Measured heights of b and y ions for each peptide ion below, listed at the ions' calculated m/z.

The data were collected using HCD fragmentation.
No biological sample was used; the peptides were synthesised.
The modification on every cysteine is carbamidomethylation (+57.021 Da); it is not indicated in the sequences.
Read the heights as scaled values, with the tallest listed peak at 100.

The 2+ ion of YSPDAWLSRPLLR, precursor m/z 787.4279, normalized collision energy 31
175.119 24 y1
251.103 4 b2
288.203 2 y2
498.340 15 y4
520.822 2 y8++
556.340 100 y9++
613.854 2 y10++
662.380 25 y11++
705.896 9 y12++
720.299 3 b6
741.473 3 y6
854.557 2 y7
1076.516 5 b9
1399.737 10 b12

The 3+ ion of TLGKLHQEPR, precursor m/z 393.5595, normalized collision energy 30
175.119 11 y1
215.139 10 b2
272.172 76 y2
333.670 27 y5++
390.212 22 y6++
401.214 10 y3
454.253 10 b8++
454.259 10 y7++
482.770 100 y8++
529.273 41 y4
539.312 20 y9++
666.332 57 y5
779.416 28 y6

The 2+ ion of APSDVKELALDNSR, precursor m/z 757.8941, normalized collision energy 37
169.097 28 b2
175.119 22 y1
256.129 10 b3
262.151 9 y2
371.156 60 b4
376.194 79 y3
470.225 13 b5
491.221 14 y4
523.285 7 y9++
572.820 4 y10++
604.305 25 y5
630.333 4 y11++
675.342 62 y6
722.376 12 y13++
727.362 4 b7
788.426 75 y7
840.446 5 b8
917.469 100 y8
1045.564 81 y9
1144.632 24 y10
1259.659 15 y11
1346.691 30 y12

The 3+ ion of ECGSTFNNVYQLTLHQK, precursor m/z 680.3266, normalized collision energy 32
147.113 14 y1
275.171 18 y2
290.081 12 b2
412.230 48 y3
515.788 10 y8++
525.314 18 y4
535.182 4 b5
565.322 3 y9++
626.362 45 y5
679.365 15 y11++
682.250 3 b6
739.446 39 y6
752.899 12 y12++
803.423 4 y13++
867.505 32 y7
875.450 9 y15++
910.336 7 b8
1009.404 4 b9
1030.568 100 y8
1243.679 10 y10
1357.722 7 y11

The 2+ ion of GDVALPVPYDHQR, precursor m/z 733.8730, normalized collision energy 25
175.119 1 y1
272.124 10 b3
303.178 1 y2
343.161 31 b4
408.193 7 y6++
440.236 4 y3
456.245 23 b5
457.728 1 y7++
506.254 19 y8++
553.298 2 b6
555.263 1 y4
562.796 10 y9++
598.315 3 y10++
647.849 4 y11++
652.366 4 b7
718.327 1 y5
815.379 25 y6
914.448 3 y7
1011.501 100 y8
1124.585 5 y9
1164.568 1 b11
1195.622 2 y10
1292.627 1 b12

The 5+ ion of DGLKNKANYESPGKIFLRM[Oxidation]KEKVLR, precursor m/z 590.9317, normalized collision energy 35
173.056 12 b2
175.119 100 y1
243.141 9 b7+++
286.140 7 b3
288.203 17 y2
364.208 12 b7++
387.271 15 y3
414.235 4 b4
421.230 5 b8++
483.631 17 y11+++
515.366 21 y4
526.329 5 y12+++
528.278 12 b5
538.324 6 y8++
539.286 9 b15+++
567.283 5 b10++
577.687 37 y14+++
594.866 13 y9++
606.698 23 y15+++
610.799 12 b11++
644.409 4 y5
649.712 4 y16+++
656.373 8 b6
668.400 56 y10++
687.836 7 b13++
704.066 8 y17+++
724.942 34 y11++
727.410 13 b7
751.884 6 b14++
817.500 13 y13++
866.027 9 y14++
909.543 8 y15++

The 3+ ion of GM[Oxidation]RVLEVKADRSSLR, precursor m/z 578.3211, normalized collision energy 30
175.119 53 y1
205.064 2 b2
309.688 100 y5++
361.165 6 b3
402.720 7 y7++
462.267 14 y4
466.767 4 y8++
516.301 87 y9++
573.318 73 b5
580.823 16 y10++
618.368 3 y5
636.348 6 b11++
637.365 37 y11++
686.899 40 y12++
702.360 26 b6
779.922 20 b14++
801.429 9 b7
1115.588 8 b10